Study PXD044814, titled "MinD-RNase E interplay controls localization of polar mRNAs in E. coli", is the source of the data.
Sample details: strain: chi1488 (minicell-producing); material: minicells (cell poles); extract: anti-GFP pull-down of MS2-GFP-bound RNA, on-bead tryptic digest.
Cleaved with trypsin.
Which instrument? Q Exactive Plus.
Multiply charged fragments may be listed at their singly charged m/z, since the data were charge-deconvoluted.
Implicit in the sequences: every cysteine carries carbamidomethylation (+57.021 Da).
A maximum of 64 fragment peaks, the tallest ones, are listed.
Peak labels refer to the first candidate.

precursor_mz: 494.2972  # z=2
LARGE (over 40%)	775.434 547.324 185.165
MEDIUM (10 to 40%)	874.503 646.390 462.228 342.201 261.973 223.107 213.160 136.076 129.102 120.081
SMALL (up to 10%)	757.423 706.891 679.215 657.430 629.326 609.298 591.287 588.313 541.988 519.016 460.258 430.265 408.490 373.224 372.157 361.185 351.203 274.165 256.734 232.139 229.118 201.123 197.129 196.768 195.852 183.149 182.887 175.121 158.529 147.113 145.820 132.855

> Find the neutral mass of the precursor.
It comes to 986.580 Da, via (m/z − 1.00728) × 2.

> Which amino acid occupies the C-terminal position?
Residue: lysine (K).

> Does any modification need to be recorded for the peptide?
No reportable modification.

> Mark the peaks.
a2 185.17, y7 775.43, y5 547.32, b2 213.16, imm F 120.08, y8 874.50, y1-18 129.10, y6 646.39, b3 342.20, y3 351.20, y7-18 757.42, VE internal 229.12, VP internal 197.13, y1 147.11, VE-28 internal 201.12, y5(2+) 274.17

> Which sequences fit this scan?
{"LVEVPVGFK": "99%"}